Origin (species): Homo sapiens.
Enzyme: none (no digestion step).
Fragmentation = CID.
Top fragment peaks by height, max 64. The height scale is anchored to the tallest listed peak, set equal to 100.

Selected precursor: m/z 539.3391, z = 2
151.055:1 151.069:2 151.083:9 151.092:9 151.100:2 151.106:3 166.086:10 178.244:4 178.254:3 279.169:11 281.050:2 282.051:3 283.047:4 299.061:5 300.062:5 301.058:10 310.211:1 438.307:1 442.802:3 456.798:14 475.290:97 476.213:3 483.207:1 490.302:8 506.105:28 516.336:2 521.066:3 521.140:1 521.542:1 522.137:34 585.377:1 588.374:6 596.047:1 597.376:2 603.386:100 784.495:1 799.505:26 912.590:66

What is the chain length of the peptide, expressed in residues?
Peptide length = 9 residues.

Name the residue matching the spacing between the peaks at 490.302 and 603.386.
gap=113.084; residue=leucine or isoleucine (L/I); residue mass=113.084

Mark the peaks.
166.086: y1 | 279.169: y2 | 475.290: y4 | 588.374: y5 | 490.302: b4 | 603.386: b5 | 799.505: b7 | 912.590: b8 | 456.798: b8(2+) | 585.377: b5-H2O | 310.211: int. IPV

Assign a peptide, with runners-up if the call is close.
1) KTFLIPVLF (prob. 0.99)

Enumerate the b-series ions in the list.
b4, b5, b7 and b8.

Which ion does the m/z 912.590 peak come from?
You are looking at b8 at m/z 912.590, which corresponds to the first 8 residues (KTFLIPVL), charge 1+.